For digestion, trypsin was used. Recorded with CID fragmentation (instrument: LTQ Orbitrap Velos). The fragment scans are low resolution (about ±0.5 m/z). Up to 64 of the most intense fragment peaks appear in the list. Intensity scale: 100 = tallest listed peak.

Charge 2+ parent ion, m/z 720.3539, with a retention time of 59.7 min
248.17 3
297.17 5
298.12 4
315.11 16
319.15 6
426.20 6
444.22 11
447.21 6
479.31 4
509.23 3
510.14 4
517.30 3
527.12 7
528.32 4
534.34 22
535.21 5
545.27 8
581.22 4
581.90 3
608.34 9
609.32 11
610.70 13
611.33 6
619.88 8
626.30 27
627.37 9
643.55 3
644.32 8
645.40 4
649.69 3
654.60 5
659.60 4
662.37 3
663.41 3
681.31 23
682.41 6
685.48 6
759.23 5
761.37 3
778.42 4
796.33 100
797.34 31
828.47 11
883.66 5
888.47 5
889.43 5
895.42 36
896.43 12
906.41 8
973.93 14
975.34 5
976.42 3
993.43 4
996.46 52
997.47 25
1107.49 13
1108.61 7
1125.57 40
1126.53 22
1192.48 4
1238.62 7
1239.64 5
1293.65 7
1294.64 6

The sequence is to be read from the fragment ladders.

A neutral mass of 1438.693 Da follows from the precursor at m/z 720.3539 with charge 2+.

Take water plus a proton (19.018) as the start and read the y series from the C-terminus:
y2 248.17: +229.15 = a gap that may be D + N, or K/Q + T (this step gives no order)
y3 319.15: +70.98 = A
y4 447.21: +128.06 = K/Q
y5 534.34: +87.13 = S
y6 681.31: +146.97 = F
y7 796.33: +115.02 = D
y8 895.42: +99.09 = V
y9 996.46: +101.04 = T
y10 1125.57: +129.11 = E
y11 1238.62: +113.05 = L/I
Beyond the last y ion, up to the whole peptide (MH+): 201.08 = a gap that may be N + S (this step gives no order)

The b ladder begins at 1.007 (a proton) and is read from the N-terminus:
b ion 315.11: +314.10 = a gap that may be K/Q + W (this step gives no order)
b ion 444.22: +129.11 = E
b ion 545.27: +101.05 = T
b ion 644.32: +99.05 = V
b ion 759.23: +114.91 = D
b ion 906.41: +147.18 = F
b ion 993.43: +87.02 = S
b ion 1192.48: +199.05 = a gap that may be A + K/Q (this step gives no order)
b ion 1293.65: +101.17 = T
From the last b ion to the whole peptide (MH+ - H2O): 128.04 = K/Q

So far the sequence reads <201.08>LETVDFS(K/Q)AT(K/Q), with masses in place of the unread parts. L is written for L/I.

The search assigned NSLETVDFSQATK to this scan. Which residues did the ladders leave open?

Gap 201.08 -> NS (201.075)
The peptide's calculated mass is 1438.694 Da.

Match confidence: 99%
Matched peaks: y2 = 248.17, b3-H2O = 297.17, b3 = 315.11, y3 = 319.15, b4-H2O = 426.20, b4 = 444.22, y4 = 447.21, y5 = 534.34, y5 isotope = 535.21, b5 = 545.27, y11 2+ = 619.88, b6-H2O = 626.30, b6-H2O isotope = 627.37, b6 = 644.32, b6 isotope = 645.40, y6 = 681.31, y6 isotope = 682.41, b7 = 759.23, y7-H2O = 778.42, y7 = 796.33, y7 isotope = 797.34, b8-H2O = 888.47, b8-NH3 = 889.43, y8 = 895.42, y8 isotope = 896.43, b8 = 906.41, b9-H2O = 975.34, b9 = 993.43, y9 = 996.46, y9 isotope = 997.47, y10-H2O = 1107.49, y10 = 1125.57, y10 isotope = 1126.53, b11 = 1192.48, y11 = 1238.62, y11 isotope = 1239.64, b12 = 1293.65, b12 isotope = 1294.64